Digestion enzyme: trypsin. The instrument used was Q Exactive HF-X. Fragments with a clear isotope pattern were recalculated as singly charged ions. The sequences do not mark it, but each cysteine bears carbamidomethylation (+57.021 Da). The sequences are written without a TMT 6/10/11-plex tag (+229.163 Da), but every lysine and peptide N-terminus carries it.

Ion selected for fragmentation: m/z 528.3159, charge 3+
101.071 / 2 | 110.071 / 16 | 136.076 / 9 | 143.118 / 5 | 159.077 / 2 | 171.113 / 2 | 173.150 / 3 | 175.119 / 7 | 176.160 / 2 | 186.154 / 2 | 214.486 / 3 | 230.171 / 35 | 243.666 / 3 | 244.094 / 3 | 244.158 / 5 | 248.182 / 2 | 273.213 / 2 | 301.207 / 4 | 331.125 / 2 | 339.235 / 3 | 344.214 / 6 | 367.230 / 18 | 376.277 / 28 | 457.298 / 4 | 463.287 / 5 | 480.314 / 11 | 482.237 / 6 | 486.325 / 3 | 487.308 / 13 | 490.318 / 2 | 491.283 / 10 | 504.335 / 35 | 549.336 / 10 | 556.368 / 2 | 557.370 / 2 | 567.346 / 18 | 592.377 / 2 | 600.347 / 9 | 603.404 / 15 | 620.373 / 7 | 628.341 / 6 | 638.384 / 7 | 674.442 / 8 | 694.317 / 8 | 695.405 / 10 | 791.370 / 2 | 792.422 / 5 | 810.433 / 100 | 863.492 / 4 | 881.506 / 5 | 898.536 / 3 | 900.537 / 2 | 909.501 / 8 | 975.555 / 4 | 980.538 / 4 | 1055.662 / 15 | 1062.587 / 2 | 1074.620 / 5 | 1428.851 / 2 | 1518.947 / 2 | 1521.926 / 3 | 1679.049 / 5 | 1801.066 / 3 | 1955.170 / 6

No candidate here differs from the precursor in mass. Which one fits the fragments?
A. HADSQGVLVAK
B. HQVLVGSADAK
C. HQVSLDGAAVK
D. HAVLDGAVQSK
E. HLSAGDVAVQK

Option E. b and y ion matches: 2 for A, 2 for B, 4 for C, 2 for D and 12 for E.

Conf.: 99%
Peak annotations:
  376.277 y1
  504.335 y2
  603.404 y3
  674.442 y4
  367.230 b1
  480.314 b2
  567.346 b3
  638.384 b4
  695.405 b5
  810.433 b6
  909.501 b7
  980.538 b8
  486.325 y2-H2O
  487.308 y2-NH3
  244.158 y2-NH3++
  600.347 y10-NH3++
  549.336 b3-H2O
  620.373 b4-H2O
  792.422 b6-H2O
  339.235 a1
  881.506 a7
  143.118 int VA-CO
  159.077 int SA
  171.113 int VA
  244.094 int AGD
  331.125 int SAGD
  101.071 imm. Q
  110.071 imm. H
  230.171 cleaved tag